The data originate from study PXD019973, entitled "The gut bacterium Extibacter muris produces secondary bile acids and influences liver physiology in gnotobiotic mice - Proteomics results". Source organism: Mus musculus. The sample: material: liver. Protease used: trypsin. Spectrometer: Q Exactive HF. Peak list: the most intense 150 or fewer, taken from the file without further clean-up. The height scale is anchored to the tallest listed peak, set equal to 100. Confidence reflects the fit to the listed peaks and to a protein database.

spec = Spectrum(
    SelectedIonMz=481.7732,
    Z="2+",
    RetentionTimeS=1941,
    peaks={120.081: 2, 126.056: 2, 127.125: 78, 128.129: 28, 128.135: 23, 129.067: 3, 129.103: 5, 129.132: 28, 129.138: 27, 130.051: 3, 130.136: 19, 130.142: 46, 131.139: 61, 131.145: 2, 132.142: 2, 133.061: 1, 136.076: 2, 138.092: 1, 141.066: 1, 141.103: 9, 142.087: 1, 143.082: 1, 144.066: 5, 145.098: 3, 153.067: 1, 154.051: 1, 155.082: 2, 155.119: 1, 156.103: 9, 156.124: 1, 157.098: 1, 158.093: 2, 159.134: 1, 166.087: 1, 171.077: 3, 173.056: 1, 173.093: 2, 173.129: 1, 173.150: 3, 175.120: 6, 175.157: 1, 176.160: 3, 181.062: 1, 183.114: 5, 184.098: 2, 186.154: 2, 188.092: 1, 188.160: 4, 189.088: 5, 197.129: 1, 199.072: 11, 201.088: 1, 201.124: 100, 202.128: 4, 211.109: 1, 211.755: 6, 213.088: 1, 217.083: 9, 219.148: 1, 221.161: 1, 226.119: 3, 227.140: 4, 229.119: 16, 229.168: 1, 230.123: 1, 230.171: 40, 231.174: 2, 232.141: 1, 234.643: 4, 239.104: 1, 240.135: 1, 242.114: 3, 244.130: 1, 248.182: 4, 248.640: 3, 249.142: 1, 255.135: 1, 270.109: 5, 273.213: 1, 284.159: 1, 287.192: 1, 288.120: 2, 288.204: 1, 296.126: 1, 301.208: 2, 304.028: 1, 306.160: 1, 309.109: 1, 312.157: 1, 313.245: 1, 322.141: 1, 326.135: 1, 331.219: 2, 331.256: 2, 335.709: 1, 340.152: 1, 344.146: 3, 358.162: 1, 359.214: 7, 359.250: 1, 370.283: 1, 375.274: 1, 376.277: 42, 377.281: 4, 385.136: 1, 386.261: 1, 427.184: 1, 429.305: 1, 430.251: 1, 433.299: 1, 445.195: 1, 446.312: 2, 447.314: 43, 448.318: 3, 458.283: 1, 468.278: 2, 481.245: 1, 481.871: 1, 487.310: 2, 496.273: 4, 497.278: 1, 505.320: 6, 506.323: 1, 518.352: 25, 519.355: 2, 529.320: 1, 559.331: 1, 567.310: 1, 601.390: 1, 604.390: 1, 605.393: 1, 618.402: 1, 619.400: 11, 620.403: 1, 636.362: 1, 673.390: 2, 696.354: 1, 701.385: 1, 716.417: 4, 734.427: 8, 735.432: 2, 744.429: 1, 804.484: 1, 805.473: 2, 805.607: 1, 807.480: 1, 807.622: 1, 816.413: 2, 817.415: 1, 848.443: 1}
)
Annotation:
| m/z | ion |
|---|---|
| 376.277 | y1+ +K[+229.1629] |
| 447.314 | y2+ +A |
| 518.352 | y3+ +A |
| 619.400 | y4+ +T |
| 734.427 | y5+ +D |
| 229.119 | b2+ +DI |
| 344.146 | b3+ +D |
| 445.195 | b4+ +T |
| 359.250 | y1-NH3+ |
| 429.305 | y2-H2O+ |
| 601.390 | y4-H2O+ |
| 716.417 | y5-H2O+ |
| 211.109 | b2-H2O+ |
| 326.135 | b3-H2O+ |
| 427.184 | b4-H2O+ |
| 201.124 | a2+ |
| 143.082 | internal AA |
| 145.098 | internal TA-CO |
| 155.082 | internal TA-H2O |
| 173.093 | internal TA |
| 189.088 | internal DT-CO |
| 199.072 | internal DT-H2O |
| 217.083 | internal DT |
| 226.119 | internal TAA-H2O |
| 244.130 | internal TAA |
| 270.109 | internal DTA-H2O |
| 288.120 | internal DTA |
| 230.171 | whole tag |
| 127.125 | tag reporter |
| 128.129 | tag reporter |
| 128.135 | tag reporter |
| 129.132 | tag reporter |
| 129.138 | tag reporter |
| 130.136 | tag reporter |
| 130.142 | tag reporter |
| 131.139 | tag reporter |
| 131.145 | tag reporter |
| 132.142 | tag reporter iso1 |
| 202.128 | a2+ iso1 |
| 230.123 | b2+ iso1 |
| 231.174 | whole tag iso1 |
| 377.281 | y1+ iso1 |
| 448.318 | y2+ iso1 |
| 519.355 | y3+ iso1 |
| 620.403 | y4+ iso1 |
| 735.432 | y5+ iso1 |
Top hit: DIDTAAK[+229.1629]
Confidence in the match: 98%
Calculated monoisotopic mass: 961.5283 Da | Explained intensity: 79% | Neutral mass: 961.532 Da | Residues the ladder does not order: D1-I2